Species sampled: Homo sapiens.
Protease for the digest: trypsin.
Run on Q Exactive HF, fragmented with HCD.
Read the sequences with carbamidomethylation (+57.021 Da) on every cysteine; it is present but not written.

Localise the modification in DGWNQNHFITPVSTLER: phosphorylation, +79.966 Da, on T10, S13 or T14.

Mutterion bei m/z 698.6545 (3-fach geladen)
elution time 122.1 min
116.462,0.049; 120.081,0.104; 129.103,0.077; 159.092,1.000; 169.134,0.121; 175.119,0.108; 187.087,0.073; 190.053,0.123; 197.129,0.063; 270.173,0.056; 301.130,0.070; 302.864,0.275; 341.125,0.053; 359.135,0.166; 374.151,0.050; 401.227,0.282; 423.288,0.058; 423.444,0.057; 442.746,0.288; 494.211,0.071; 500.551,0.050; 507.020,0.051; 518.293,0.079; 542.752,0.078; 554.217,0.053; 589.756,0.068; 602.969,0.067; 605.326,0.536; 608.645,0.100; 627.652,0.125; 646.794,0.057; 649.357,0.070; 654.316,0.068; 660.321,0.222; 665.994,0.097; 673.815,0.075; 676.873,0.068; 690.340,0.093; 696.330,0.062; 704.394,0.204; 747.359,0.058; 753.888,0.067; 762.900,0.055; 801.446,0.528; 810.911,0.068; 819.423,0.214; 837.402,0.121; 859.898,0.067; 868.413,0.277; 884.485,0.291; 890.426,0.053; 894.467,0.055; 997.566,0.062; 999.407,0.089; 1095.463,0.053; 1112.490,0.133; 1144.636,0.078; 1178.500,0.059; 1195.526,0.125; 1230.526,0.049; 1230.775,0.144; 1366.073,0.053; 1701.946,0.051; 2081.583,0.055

y7++ at 401.227, y5 at 605.326 and y7 at 801.446: consistent with T10, not with S13. On the basis of y7++ at 401.227, y5 at 605.326 and y7 at 801.446, the site that fits is T10, not T14. The modification is on T10: DGWNQNHFIT[+79.9663]PVSTLER.

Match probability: 0.99
Fragment annotation:
m/z 120.081: F immonium
m/z 159.092: W immonium
m/z 169.134: PV-CO internal
m/z 175.119: y1
m/z 197.129: PV internal
m/z 301.130: WN internal
m/z 341.125: b3-H2O
m/z 359.135: b3
m/z 401.227: y7++
m/z 442.746: y8-H3PO4++
m/z 494.211: NQNH internal
m/z 518.293: y4
m/z 605.326: y5
m/z 646.794: b11-H3PO4++
m/z 665.994: parent-H3PO4+++
m/z 690.340: y11++
m/z 696.330: b12-H3PO4++
m/z 704.394: y6
m/z 747.359: y12++
m/z 801.446: y7
m/z 819.423: y14-H3PO4++
m/z 859.898: y14-NH3++
m/z 868.413: y14++
m/z 884.485: y8-H3PO4
m/z 997.566: y9-H3PO4
m/z 999.407: b8
m/z 1095.463: b9-NH3
m/z 1112.490: b9
m/z 1144.636: y10-H3PO4
m/z 1195.526: b10-H3PO4